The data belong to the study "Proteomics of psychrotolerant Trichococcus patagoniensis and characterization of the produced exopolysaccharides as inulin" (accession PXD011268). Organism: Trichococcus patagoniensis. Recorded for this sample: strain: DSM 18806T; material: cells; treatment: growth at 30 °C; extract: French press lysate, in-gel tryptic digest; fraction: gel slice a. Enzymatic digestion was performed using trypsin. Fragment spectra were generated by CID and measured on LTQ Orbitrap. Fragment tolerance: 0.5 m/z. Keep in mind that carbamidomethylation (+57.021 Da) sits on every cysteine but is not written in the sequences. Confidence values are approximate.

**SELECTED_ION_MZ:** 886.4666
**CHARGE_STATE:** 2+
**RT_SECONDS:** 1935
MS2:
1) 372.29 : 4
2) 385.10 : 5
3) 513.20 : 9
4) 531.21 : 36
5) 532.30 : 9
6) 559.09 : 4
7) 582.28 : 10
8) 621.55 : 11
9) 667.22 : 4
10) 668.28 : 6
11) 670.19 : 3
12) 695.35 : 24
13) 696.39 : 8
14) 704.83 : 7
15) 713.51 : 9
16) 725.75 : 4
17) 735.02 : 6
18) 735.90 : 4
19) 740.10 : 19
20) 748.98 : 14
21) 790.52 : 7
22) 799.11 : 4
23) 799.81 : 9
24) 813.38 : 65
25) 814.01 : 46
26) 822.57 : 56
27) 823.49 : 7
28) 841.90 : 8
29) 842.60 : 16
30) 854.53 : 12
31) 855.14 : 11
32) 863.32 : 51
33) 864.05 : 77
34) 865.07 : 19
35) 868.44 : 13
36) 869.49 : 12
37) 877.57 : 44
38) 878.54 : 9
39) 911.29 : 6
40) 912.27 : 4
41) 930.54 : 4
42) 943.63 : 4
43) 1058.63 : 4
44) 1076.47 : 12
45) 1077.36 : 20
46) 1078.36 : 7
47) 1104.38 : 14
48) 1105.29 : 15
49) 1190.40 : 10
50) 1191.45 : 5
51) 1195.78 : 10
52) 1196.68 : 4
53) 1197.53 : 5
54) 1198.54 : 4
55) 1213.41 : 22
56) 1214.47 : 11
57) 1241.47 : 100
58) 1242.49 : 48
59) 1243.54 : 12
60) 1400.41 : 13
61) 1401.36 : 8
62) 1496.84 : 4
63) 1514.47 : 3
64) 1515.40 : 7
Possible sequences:
* TRNPIIFS(fo)FHPSAEK (tentative, 50%)
* TRNPIIFSFHPS(fo)AEK (doubtful, 25%)
* something else (doubtful, 25%)
Precursor neutral mass: 1770.919 Da
Identified fragments, assuming the first: 372.29 b3, 513.20 y5-H2O, 531.21 y5, 532.30 y5 isotope, 582.28 b5, 667.22 a6, 668.28 y6, 695.35 b6, 696.39 b6 isotope, 713.51 b12²⁺, 748.98 b13²⁺ or y13-H2O²⁺, 813.38 b14²⁺, 842.60 b7, 877.57 prec-H2O²⁺, 1076.47 a9, 1077.36 y9, 1078.36 y9 isotope, 1104.38 b9, 1190.40 y10, 1191.45 y10 isotope, 1241.47 b10, 1242.49 b10 isotope, 1400.41 y12, 1401.36 y12 isotope, 1514.47 y13